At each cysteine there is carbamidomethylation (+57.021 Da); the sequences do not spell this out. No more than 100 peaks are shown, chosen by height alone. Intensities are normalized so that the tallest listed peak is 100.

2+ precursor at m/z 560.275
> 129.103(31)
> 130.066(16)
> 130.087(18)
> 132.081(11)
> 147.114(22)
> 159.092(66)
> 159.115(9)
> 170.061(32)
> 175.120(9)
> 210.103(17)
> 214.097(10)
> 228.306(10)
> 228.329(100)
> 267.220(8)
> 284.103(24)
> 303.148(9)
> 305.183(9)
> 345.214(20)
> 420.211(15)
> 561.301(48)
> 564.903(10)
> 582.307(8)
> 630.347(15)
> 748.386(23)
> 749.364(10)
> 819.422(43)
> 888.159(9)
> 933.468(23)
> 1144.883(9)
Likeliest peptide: WNASLQTGDK
Probability correct: 99%
Modified residues: none | Formula: C48H74N14O17 | Calculated monoisotopic mass: 1118.5356 Da | Cleavages seen: 5 of 9 | Source protein: Uncharacterized protein conserved in bacteria with a cystatin-like fold (NCTC10529_00249, A0AAX2J3D7) | Species: Kingella kingae | Precursor neutral mass: 1118.535 Da | Residues whose order the peaks leave open: S4-Q6, T7-D9
Fragment ions: y1-H2O 129.103 | y1-NH3 130.087 | y1 147.114 | imm(W) 159.092 | b2-NH3 284.103 | y4 420.211 | y7 748.386 | y8 819.422 | y9 933.468

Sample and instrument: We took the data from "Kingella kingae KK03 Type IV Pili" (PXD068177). Sample organism: Kingella kingae PYKK081. Proteomic identification of proteins in purified type IV pili from wild-type Kingella kingae strain KK03, used to find the minor pilins that make up the pilus. A single pilus preparation was analysed; the rest of the study used genetics, adherence, motility and transformation assays. Recorded for this sample: strain: KK03; genotype: wild type; material: purified type IV pili; medium: chocolate agar. Proteins were cut into peptides with trypsin. Instrument for these spectra: Orbitrap Exploris 480.